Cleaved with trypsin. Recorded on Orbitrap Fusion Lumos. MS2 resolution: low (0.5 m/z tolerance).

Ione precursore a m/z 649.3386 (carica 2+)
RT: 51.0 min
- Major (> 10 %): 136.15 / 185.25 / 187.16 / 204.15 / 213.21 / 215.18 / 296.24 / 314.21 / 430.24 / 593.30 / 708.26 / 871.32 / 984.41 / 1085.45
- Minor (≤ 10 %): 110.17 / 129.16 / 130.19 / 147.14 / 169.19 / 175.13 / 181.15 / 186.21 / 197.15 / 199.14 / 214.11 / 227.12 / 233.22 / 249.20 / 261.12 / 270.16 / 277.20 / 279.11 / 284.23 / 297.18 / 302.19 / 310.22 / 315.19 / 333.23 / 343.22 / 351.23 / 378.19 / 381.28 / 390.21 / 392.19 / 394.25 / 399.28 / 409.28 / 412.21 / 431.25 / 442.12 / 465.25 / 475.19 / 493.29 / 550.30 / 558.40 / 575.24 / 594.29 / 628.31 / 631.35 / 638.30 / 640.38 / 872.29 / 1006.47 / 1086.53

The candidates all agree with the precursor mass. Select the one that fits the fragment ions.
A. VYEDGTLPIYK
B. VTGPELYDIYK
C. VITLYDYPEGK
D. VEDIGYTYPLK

It's C: VITLYDYPEGK. Totals of matched b and y ions: 3 for A, 3 for B, 12 for C and 1 for D.

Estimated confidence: high, 99%
Fragment matches: y1-18 = 129.16, imm(Y) = 136.15, y1 = 147.14, a2 = 185.25, y2-17 = 187.16, y2 = 204.15, b2 = 213.21, b3-18 = 296.24, b3 = 314.21, y3 = 333.23, a4 = 399.28, b4-18 = 409.28, y4-18 = 412.21, y4 = 430.24, y4 isotope = 431.25, y5-18 = 575.24, y5 = 593.30, y5 isotope = 594.29, y6 = 708.26, y7 = 871.32, y7 isotope = 872.29, y8 = 984.41, y9 = 1085.45, y9 isotope = 1086.53